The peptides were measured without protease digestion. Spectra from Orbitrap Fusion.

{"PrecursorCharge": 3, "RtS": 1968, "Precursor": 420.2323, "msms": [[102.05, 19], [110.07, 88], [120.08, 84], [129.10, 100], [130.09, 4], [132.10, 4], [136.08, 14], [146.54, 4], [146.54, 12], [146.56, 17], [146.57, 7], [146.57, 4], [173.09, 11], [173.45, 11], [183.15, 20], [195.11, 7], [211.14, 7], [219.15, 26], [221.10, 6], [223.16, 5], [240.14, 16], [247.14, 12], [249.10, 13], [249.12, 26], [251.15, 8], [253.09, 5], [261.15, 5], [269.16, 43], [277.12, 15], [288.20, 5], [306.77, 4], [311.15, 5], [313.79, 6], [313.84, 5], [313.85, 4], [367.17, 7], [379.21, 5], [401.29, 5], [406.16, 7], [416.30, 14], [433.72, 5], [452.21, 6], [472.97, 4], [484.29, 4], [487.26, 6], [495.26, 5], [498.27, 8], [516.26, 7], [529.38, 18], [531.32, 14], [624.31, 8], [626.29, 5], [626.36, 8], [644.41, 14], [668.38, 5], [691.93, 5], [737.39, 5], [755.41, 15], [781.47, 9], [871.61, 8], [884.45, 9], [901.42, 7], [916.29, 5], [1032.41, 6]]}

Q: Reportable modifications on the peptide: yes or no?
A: The answer is no.

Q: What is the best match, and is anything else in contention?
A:
1. KVFEEKTQHL	0.99

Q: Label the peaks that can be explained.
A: 132.10 y1; 269.16 y2; 498.27 y4; 626.36 y5; 755.41 y6; 884.45 y7; 516.26 y8^2+; 251.15 y2-H2O; 379.21 y3-H2O; 737.39 y6-H2O; 433.72 y7-H2O^2+; 211.14 b2-NH3; 487.26 b4-NH3; 367.17 int. TQH; 406.16 int. FEE; 102.05 E immonium; 110.07 H immonium; 120.08 F immonium

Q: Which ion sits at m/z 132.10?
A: The peak at m/z 132.10 is the ion y1, which here means the last residue (L), charge 1+.

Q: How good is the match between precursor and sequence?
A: The calculated m/z comes out at 420.2312, for an error of +2.6 ppm.